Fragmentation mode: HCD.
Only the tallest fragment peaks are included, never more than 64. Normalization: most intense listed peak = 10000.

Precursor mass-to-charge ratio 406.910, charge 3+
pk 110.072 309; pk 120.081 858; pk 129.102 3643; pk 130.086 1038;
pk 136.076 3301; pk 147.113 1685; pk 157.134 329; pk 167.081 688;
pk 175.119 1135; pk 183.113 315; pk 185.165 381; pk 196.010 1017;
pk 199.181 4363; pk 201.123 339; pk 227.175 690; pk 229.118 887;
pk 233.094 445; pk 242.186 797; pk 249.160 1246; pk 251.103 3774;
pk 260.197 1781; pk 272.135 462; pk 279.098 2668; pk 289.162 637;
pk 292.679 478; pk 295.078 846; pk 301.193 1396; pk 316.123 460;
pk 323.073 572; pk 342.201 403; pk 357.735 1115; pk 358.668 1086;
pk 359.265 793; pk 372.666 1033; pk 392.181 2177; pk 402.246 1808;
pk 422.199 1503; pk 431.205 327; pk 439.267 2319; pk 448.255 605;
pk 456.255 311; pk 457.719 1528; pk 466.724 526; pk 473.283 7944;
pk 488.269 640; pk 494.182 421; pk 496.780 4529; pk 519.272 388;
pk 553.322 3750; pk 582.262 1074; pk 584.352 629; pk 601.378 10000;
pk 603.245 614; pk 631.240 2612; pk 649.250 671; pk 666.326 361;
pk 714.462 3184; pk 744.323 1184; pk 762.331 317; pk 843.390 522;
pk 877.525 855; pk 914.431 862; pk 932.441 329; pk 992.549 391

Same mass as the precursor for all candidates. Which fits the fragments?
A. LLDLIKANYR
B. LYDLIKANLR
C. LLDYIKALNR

Answer: C

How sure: confident
Peaks accounted for:
  136.076 immonium Y
  175.119 y1+
  199.181 a2+
  201.123 internal-LD-CO
  227.175 b2+
  229.118 internal-LD
  242.186 internal-IK
  251.103 internal-DY-CO
  272.135 y2-NH3+
  279.098 internal-DY
  289.162 y2+
  292.679 y5-NH3++
  301.193 y5++
  342.201 b3+
  357.735 y6++
  392.181 internal-LDY
  402.246 y3+
  439.267 y7++
  456.255 y4-NH3+
  473.283 y4+
  488.269 y8-NH3++
  496.780 y8++
  553.322 y9++
  584.352 y5-NH3+
  601.378 y5+
  714.462 y6+
  877.525 y7+
  992.549 y8+